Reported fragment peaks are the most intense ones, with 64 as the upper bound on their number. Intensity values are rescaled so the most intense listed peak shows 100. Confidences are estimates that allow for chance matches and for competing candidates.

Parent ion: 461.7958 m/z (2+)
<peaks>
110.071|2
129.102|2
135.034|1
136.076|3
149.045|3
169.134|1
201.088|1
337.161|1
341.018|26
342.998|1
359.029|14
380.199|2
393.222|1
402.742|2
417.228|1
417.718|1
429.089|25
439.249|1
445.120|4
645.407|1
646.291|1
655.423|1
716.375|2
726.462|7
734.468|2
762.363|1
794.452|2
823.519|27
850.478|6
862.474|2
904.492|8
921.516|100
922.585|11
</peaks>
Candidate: VPAKRPIAA
Assignment confidence: 90%
Runners-up: n/a
Mods: none
Molecular formula: C42H75N13O10
Monoisotopic mass: 921.5760 Da
Protein: MAX gene-associated protein (MGA, Q8IWI9)
Precursor neutral mass: 921.577 Da
Assigned peaks: 655.423 y6, 726.462 y7, 823.519 y8, 169.134 a2, 922.585 precursor

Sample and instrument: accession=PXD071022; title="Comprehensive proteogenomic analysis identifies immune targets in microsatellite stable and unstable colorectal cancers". Derived from Homo sapiens. Experimental condition: material: primary tumor tissue (colon); clinical group: colorectal adenocarcinoma; extract: HLA class I peptides (W6/32 immunoprecipitation). No enzymatic digestion preceded the measurement of these peptides. Tandem mass spectra were obtained on Orbitrap Ascend.